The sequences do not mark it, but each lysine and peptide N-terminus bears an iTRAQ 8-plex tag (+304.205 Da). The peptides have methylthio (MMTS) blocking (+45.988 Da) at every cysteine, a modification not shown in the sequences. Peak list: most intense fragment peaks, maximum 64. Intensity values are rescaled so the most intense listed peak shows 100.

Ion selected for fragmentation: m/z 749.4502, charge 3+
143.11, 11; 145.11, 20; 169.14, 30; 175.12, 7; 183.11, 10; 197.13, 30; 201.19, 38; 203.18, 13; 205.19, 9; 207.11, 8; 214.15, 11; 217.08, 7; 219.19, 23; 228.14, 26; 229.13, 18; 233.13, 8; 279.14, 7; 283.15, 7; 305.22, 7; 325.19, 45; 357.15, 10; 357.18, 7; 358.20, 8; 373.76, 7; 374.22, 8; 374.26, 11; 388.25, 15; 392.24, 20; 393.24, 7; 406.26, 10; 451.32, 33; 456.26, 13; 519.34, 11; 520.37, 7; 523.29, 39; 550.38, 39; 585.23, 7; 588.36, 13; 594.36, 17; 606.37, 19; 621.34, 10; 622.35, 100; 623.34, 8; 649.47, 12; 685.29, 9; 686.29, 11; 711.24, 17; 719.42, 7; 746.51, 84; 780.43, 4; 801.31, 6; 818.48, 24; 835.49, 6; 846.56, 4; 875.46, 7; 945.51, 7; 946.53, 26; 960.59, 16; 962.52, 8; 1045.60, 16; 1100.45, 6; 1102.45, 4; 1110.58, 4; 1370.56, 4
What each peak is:
internal VQ: 228.14
y4++: 373.76
b1+: 392.24
y1+: 451.32
b2+: 523.29
y2+: 550.38
a3+: 594.36
b3+: 622.35
y3+: 649.47
b4+: 719.42
y4+: 746.51
b5+: 818.48
b6+: 946.53
y6+: 960.59
b7+: 1045.60
Call: SMVPVQVQLDVPVVK (prob. 0.99)
Calculated monoisotopic mass: 2245.3329 Da
Mass error: -1.9 ppm
Bond coverage: 12 of 14
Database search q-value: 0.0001
Precursor neutral mass: 2245.329 Da
Order not fixed by the main ion series: Q8-L9, D10-V11

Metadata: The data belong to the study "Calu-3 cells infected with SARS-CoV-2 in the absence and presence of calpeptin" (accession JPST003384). The analysed material came from Homo sapiens. Experimental condition: strain: Calu-3; material: cells. enzyme=trypsin. Mass spectrometer used: TripleTOF 5600.